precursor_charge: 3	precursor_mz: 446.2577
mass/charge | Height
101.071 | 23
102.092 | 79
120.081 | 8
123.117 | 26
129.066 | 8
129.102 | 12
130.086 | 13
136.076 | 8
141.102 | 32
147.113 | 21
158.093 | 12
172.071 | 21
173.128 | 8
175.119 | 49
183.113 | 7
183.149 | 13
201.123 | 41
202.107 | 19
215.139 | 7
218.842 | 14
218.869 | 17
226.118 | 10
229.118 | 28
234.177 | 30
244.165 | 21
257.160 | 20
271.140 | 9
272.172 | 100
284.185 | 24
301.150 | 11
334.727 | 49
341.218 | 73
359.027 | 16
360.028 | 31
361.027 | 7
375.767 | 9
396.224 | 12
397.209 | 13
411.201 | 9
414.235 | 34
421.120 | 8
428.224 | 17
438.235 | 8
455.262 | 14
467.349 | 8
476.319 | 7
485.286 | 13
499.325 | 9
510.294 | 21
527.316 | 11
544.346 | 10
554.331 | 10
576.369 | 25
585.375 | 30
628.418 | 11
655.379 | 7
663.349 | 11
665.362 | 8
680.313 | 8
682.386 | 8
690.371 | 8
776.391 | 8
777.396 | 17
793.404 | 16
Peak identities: 147.113 y1, 244.165 y2, 341.218 y3, 455.262 y4, 554.331 y5, 682.386 y6, 301.150 b2, 414.235 b3, 527.316 b4, 655.379 b5, 129.102 y1-H2O, 130.086 y1-NH3, 438.235 y4-NH3, 665.362 y6-NH3, 396.224 b3-H2O, 397.209 b3-NH3, 510.294 b4-NH3, 499.325 a4, 101.071 Imm-Q
Peptide matches:
- K(+57.02)DLLQQVNPPK (uncertain)
- (+57.02)-KDLLQQVNPPK (outside chance)
Measured neutral mass: 1335.751 Da

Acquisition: Sample species: Drosophila melanogaster. The sample: material: flight muscle. Digestion of the proteins employed trypsin. Run on Q Exactive HF, fragmented with HCD.